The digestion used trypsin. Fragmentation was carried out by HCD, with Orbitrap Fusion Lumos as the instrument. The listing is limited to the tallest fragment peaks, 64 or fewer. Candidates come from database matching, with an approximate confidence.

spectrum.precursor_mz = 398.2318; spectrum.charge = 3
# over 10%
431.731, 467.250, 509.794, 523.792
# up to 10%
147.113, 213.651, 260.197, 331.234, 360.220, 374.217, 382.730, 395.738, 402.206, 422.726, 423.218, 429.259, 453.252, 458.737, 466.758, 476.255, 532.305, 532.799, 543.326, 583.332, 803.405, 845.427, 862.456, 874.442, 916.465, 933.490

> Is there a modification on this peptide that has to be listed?
No, none.

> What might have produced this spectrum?
RLRSSFDALK [almost certain]

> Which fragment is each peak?
147.113 -> y1 | 260.197 -> y2 | 331.234 -> y3 | 213.651 -> b3++ | 374.217 -> b6++ | 862.456 -> b7 | 431.731 -> b7++ | 933.490 -> b8 | 467.250 -> b8++ | 523.792 -> b9++ | 583.332 -> b5-NH3 | 845.427 -> b7-NH3 | 422.726 -> b7-H2O++ | 423.218 -> b7-NH3++ | 916.465 -> b8-NH3 | 458.737 -> b8-NH3++

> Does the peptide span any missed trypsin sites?
Cleavage did not occur after R1 and R3; the total is 2.

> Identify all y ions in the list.
y1, y2 and y3.

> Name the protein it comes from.
Coiled-coil domain-containing protein 138 (CCDC138, Q96M89, Homo sapiens), residues 267 to 276.